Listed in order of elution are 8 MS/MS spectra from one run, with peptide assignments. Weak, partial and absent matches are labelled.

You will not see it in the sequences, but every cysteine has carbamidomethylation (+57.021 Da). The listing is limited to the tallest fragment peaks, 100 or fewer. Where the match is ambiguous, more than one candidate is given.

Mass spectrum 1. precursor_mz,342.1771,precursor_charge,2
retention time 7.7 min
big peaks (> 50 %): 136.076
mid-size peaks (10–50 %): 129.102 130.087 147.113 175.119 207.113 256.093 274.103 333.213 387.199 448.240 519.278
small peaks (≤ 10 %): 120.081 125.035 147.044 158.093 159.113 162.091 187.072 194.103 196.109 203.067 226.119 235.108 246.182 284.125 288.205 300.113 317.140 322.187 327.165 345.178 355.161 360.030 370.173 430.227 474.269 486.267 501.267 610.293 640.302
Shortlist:
- AS(-18.01)GVPDR [0.40]
- anything else [0.60]
Peak identities: 175.12 y1+, 387.20 y3+, 486.27 y4+, 158.09 y1-NH3+, 370.17 y3-NH3+

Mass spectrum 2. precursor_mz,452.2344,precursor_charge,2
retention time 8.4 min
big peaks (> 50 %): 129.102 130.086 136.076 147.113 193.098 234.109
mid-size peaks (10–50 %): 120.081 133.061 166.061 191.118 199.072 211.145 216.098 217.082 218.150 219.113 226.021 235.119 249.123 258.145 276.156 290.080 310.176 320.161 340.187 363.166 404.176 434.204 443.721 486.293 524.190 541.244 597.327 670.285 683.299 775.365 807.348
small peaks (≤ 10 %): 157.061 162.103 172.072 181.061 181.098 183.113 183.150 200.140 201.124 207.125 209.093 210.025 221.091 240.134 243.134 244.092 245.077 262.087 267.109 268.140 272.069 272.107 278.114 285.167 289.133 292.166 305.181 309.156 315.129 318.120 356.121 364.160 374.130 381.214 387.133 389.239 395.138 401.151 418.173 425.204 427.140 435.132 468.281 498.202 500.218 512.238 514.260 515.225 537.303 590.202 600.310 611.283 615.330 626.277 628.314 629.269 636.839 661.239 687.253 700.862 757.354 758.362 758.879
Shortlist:
- KCEPLEK [0.99]
Peak identities: 147.11 y1+, 276.16 y2+, 389.24 y3+, 486.29 y4+, 615.33 y5+, 775.37 y6+, 289.13 b2+, 418.17 b3+, 515.23 b4+, 628.31 b5+, 757.35 b6+, 129.10 y1-H2O+, 130.09 y1-NH3+, 258.15 y2-H2O+, 468.28 y4-H2O+, 597.33 y5-H2O+, 272.11 b2-NH3+, 401.15 b3-NH3+, 498.20 b4-NH3+, 611.28 b5-NH3+, 443.72 precursor-NH3++, 340.19 internal EPL, 387.13 internal CEP, 500.22 internal CEPL

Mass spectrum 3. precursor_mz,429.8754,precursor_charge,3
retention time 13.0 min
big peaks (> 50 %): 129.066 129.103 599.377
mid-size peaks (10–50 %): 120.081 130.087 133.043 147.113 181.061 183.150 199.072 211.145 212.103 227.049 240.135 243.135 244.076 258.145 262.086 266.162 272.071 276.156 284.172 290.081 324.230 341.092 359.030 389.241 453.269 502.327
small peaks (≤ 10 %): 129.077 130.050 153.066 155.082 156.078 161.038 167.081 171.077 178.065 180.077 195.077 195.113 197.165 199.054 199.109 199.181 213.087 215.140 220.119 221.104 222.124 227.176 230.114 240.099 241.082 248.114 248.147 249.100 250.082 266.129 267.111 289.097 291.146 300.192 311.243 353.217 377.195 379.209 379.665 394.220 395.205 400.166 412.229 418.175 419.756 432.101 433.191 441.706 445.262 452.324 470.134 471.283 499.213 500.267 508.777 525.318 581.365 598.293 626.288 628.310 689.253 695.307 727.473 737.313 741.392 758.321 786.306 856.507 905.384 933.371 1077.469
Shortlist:
- (-18.01)-ECCEKPLLEK [0.65]
- anything else [0.35]
Peak identities: 147.11 y1+, 276.16 y2+, 389.24 y3+, 502.33 y4+, 599.38 y5+, 300.19 y5++, 727.47 y6+, 508.78 y8++, 272.07 b2+, 432.10 b3+, 129.10 y1-H2O+, 130.09 y1-NH3+, 258.15 y2-H2O+, 581.37 y5-H2O+, 419.76 y7-H2O++, 500.27 y8-NH3++, 244.08 a2+, 324.23 internal PLL, 400.17 internal CEK-H2O, 418.18 internal CEK, 452.32 internal KPLL, 453.27 internal PLLE, 133.04 immonium C(cam)

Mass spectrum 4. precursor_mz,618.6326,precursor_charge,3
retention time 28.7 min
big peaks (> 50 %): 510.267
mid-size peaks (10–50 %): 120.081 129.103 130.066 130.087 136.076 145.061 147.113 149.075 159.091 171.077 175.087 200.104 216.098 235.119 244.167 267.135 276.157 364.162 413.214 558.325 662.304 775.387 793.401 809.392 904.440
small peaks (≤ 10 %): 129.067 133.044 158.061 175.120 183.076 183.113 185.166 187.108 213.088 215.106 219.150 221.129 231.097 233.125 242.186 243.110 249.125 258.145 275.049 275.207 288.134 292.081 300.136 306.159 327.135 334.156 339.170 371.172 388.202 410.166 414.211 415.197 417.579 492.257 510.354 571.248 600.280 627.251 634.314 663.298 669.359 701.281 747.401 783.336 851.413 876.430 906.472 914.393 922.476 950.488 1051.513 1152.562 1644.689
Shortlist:
- SGAQATWTELPW(+15.99)PHEK [0.60]
- SGAQATWTELP(+15.99)WPHEK [0.10]
- anything else [0.30]
These differ only in where the modification sits.
Peak identities (top candidate): 147.11 y1+, 276.16 y2+, 413.21 y3+, 510.27 y4+, 809.39 y6+, 922.48 y7+, 1051.51 y8+, 1152.56 y9+, 145.06 b2+, 216.10 b3+, 415.20 b5+, 129.10 y1-H2O+, 130.09 y1-NH3+, 258.15 y2-H2O+, 130.07 y2-NH3++, 492.26 y4-H2O+, 914.39 b9-H2O+, 364.16 internal PHE, 159.09 immonium W

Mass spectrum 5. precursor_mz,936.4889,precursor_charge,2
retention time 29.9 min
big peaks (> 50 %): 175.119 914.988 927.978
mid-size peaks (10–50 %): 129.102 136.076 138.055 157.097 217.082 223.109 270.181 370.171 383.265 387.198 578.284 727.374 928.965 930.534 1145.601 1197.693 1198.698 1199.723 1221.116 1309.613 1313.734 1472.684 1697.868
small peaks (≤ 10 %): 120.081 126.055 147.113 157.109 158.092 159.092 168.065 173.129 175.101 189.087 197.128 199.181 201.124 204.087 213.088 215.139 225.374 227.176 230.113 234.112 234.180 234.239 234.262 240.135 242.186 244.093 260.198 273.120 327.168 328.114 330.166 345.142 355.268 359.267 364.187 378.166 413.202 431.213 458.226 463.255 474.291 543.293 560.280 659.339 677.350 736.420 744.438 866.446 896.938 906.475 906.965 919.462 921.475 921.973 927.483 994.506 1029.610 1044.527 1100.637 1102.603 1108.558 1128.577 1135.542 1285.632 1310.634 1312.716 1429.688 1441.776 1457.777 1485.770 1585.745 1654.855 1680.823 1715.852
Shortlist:
- (+43.01)-LLIYSNNQRPSGVPDR [0.40]
- anything else [0.60]
Peak identities: 175.12 y1+, 387.20 y3+, 543.29 y5+, 727.37 y7+, 157.10 b1+, 270.18 b2+, 383.27 b3+, 1145.60 b9+, 1485.77 b13+, 1697.87 b15+, 157.11 y1-H2O+, 158.09 y1-NH3+, 273.12 y2-NH3+, 370.17 y3-NH3+, 866.45 y8-NH3+, 994.51 y9-NH3+, 1108.56 y10-NH3+, 1309.61 y12-NH3+, 1472.68 y13-NH3+, 1128.58 b9-NH3+, 1680.82 b15-NH3+, 129.10 a1+, 242.19 a2+, 355.27 a3+, 927.48 precursor-H2O++, 927.98 precursor-NH3++, 197.13 internal VP, 199.18 internal LI-CO, 213.09 internal PD, 227.18 internal LI, 364.19 internal IYS, 136.08 immonium Y

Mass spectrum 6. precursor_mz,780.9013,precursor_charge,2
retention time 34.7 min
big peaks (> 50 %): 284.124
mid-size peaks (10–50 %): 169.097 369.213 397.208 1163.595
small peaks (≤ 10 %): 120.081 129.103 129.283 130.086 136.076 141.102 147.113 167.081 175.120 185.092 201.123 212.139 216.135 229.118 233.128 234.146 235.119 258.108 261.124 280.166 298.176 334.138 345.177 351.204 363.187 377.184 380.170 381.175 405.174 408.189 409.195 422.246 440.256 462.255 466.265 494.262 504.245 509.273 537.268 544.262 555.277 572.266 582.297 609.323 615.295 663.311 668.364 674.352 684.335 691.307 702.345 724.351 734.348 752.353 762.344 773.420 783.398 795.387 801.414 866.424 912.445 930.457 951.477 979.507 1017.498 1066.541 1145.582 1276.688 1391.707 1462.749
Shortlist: none found

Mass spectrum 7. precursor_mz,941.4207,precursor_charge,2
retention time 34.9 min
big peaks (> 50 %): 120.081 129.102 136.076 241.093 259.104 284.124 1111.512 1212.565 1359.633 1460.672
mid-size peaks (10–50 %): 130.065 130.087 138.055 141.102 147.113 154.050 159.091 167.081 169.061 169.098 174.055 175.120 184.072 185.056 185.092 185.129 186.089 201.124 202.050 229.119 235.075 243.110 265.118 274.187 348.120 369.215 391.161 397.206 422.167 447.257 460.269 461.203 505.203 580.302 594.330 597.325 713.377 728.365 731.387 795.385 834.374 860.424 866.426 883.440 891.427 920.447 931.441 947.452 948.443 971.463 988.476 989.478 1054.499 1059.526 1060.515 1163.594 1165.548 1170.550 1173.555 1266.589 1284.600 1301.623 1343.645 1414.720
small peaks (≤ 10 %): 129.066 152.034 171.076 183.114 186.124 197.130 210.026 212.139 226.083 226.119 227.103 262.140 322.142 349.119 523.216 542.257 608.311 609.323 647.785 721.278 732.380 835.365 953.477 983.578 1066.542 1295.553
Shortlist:
- (+43.01)-ASGYTFTGYYMHWVR [0.90]
Peak identities: 175.12 y1+, 274.19 y2+, 460.27 y3+, 597.33 y4+, 728.37 y5+, 891.43 y6+, 1054.50 y7+, 1111.51 y8+, 1212.57 y9+, 1359.63 y10+, 1460.67 y11+, 259.10 b3+, 422.17 b4+, 523.22 b5+, 580.30 y4-NH3+, 184.07 b2-H2O+, 241.09 b3-H2O+, 505.20 b5-H2O+, 322.14 internal GYT, 120.08 immonium F, 136.08 immonium Y, 159.09 immonium W

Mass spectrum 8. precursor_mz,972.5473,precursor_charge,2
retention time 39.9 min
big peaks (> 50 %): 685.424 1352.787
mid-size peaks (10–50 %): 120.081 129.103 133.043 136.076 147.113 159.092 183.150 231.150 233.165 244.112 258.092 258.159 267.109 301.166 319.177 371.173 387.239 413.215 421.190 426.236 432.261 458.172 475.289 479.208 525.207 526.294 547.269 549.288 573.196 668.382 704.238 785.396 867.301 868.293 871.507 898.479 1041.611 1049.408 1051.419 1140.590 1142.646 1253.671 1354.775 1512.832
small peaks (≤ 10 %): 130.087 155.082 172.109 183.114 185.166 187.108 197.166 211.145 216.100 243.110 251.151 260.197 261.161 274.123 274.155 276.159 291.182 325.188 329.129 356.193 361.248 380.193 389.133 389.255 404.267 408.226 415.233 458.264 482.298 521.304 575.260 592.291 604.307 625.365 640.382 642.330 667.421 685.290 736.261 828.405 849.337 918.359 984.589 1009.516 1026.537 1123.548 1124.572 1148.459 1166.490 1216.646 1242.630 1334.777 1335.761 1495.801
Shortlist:
- (+43.01)-KFICPLTGLWPINTLK [0.80]
- K(+43.01)FICPLTGLWPINTLK [0.10]
These differ only in where the modification sits.
Peak identities (top candidate): 147.11 y1+, 260.20 y2+, 361.25 y3+, 475.29 y4+, 685.42 y6+, 871.51 y7+, 984.59 y8+, 1041.61 y9+, 521.30 y9++, 1142.65 y10+, 1352.79 y12+, 1512.83 y13+, 172.11 b1+, 319.18 b2+, 432.26 b3+, 592.29 b4+, 129.10 y1-H2O+, 130.09 y1-NH3+, 458.26 y4-NH3+, 667.42 y6-H2O+, 1334.78 y12-H2O+, 1335.76 y12-NH3+, 668.38 y12-NH3++, 1495.80 y13-NH3+, 301.17 b2-H2O+, 415.23 b3-NH3+, 575.26 b4-NH3+, 785.40 b6-NH3+, 1242.63 b10-NH3+, 291.18 a2+, 404.27 a3+, 183.15 internal PL-CO, 211.15 internal PL, 216.10 internal NT, 233.17 internal FI-CO, 258.09 internal CP, 261.16 internal FI, 274.12 internal IC, 325.19 internal PIN, 371.17 internal ICP, 421.19 internal FIC, 426.24 internal PINT, 482.30 internal PLTGL, 120.08 immonium F, 133.04 immonium C(cam), 159.09 immonium W

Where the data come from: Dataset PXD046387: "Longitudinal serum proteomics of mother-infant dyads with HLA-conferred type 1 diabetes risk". The sample analysed here came from Homo sapiens. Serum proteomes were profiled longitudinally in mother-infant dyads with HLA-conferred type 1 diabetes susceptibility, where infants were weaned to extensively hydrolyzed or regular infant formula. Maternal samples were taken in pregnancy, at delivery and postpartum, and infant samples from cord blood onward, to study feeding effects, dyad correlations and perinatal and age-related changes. Recorded for this sample: material: serum; clinical group: HLA-conferred type 1 diabetes risk. The sample was digested using trypsin. Instrument: Q Exactive HF, HCD.